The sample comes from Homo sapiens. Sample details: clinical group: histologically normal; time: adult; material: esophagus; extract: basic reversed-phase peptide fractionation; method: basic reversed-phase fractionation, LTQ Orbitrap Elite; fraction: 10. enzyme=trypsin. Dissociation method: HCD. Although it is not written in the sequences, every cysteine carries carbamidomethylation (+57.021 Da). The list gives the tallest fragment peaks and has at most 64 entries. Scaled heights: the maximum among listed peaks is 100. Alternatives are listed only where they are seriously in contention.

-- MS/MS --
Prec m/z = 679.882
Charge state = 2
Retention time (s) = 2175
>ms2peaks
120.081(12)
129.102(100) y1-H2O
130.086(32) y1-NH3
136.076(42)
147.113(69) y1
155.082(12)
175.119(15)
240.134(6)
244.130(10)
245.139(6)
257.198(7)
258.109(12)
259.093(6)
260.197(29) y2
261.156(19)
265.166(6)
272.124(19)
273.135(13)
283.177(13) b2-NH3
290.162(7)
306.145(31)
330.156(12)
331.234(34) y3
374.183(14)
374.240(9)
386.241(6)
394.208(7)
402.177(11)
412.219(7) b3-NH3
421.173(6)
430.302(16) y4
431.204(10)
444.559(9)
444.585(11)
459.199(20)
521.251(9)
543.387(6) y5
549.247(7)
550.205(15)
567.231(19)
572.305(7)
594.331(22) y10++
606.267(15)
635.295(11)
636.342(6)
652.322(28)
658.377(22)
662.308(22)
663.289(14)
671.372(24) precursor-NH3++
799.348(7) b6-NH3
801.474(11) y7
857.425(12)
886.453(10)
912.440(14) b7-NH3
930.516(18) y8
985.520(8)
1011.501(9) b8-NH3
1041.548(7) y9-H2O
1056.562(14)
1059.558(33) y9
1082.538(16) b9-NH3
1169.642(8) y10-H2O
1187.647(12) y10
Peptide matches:
1. (+43.01)-KKEEEELVALK [99%]
Chemical formula: C59H103N15O21 | Calculated monoisotopic mass: 1357.7453 Da | Bond coverage: 9 of 10